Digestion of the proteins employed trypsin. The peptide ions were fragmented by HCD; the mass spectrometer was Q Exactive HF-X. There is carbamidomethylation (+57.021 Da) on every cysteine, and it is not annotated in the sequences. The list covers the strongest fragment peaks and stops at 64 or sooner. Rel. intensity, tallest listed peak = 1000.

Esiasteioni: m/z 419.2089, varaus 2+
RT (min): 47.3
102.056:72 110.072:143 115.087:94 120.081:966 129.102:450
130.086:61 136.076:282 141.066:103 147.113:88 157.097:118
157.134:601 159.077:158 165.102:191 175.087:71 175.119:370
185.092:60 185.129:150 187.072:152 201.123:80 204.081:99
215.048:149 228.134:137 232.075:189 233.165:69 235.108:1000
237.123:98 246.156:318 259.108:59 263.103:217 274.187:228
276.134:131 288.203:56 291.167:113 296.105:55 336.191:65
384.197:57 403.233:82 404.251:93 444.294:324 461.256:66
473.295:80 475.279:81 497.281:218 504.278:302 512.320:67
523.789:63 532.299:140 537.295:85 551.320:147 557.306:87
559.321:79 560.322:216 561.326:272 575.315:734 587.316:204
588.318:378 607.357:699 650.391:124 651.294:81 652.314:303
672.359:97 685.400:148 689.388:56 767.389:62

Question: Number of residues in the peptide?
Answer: The peptide is 7 residues long.

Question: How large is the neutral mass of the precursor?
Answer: With 1.00728 as the proton mass, (m/z − 1.00728) × 2 = 836.403 Da.

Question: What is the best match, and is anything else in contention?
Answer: DFATEVR
Confidence: high, 99%

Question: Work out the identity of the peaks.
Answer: 235.108 a2, 120.081 immonium F, 575.315 y5, 175.119 y1, 504.278 y4, 274.187 y2, 263.103 b2, 557.306 y5-H2O, 403.233 y3, 102.056 immonium E

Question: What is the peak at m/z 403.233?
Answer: The ion at m/z 403.233 is y3, corresponding to the last 3 residues (EVR), charge 1+.

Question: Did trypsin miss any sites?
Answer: No missed sites.